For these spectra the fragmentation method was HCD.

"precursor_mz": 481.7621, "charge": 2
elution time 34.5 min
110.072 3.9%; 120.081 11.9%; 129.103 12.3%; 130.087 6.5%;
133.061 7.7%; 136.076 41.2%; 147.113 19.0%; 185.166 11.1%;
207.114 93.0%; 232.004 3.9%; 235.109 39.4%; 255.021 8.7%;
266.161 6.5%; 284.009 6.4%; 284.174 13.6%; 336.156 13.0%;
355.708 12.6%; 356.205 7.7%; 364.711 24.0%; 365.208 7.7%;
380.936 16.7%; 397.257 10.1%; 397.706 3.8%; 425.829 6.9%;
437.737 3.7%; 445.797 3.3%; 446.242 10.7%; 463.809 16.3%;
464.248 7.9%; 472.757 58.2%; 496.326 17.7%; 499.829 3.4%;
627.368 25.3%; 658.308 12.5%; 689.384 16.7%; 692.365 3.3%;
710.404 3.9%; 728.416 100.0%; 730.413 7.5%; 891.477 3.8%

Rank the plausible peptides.
AYTMVLHK, 0.99

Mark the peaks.
110.072 = imm. H | 129.103 = y1-H2O+ | 130.087 = y1-NH3+ | 136.076 = imm. Y | 147.113 = y1+ | 207.114 = a2+ | 235.109 = b2+ | 266.161 = y2-H2O+ | 284.174 = y2+ | 336.156 = b3+ | 355.708 = y6-H2O++ | 364.711 = y6++ | 397.257 = y3+ | 446.242 = y7++ | 472.757 = p-H2O++ | 496.326 = y4+ | 627.368 = y5+ | 710.404 = y6-H2O+ | 728.416 = y6+ | 891.477 = y7+